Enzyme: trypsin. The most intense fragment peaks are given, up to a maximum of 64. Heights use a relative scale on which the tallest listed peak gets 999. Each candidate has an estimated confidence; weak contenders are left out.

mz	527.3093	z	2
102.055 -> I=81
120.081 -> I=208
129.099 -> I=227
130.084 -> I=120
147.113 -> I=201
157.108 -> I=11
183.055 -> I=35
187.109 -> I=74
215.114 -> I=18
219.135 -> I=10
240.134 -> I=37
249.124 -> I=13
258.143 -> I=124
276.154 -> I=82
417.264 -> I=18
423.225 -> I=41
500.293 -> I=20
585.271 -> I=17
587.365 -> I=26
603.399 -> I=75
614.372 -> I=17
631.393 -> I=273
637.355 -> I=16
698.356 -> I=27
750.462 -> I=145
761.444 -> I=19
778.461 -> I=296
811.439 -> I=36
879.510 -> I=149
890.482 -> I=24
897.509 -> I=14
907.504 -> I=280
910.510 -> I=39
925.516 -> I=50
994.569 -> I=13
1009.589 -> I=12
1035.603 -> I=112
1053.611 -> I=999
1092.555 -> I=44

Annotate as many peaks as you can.
- y1, 147.113
- y2, 276.154
- y3, 423.225
- y5, 637.355
- y7, 897.509
- b3, 417.264
- b5, 631.393
- b6, 778.461
- b7, 907.504
- y1-NH3, 130.084
- y2-H2O, 258.143
- b4-H2O, 500.293
- b5-NH3, 614.372
- b7-NH3, 890.482
- a5, 603.399
- a6, 750.462
- a7, 879.510
- prec, 1053.611
- imm. E, 102.055
- imm. F, 120.081

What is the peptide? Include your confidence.
RFITLFEK 0.99